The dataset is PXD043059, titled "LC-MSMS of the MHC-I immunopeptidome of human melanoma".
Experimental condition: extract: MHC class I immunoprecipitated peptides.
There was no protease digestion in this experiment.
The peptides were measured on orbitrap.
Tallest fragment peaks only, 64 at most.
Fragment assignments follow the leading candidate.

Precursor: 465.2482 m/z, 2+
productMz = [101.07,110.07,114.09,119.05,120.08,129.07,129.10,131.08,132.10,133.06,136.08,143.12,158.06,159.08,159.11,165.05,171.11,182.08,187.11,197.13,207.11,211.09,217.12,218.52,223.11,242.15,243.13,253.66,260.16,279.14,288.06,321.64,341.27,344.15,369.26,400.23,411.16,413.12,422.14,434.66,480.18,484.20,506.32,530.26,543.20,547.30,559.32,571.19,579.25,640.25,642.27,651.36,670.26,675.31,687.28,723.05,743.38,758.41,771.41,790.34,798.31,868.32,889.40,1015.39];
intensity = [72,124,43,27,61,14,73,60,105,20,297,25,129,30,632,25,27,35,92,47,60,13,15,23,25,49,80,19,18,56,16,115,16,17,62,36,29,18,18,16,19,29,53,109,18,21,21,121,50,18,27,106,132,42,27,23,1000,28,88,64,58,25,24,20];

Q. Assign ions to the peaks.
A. y7 at 743.38 | a2 at 159.11 | immonium Y at 136.08 | y5 at 530.26 | b7 at 651.36 | b2 at 187.11 | y2 at 279.14 | b4 at 400.23 | y1 at 182.08

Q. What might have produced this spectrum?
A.
  SVGRPPGPY | 99%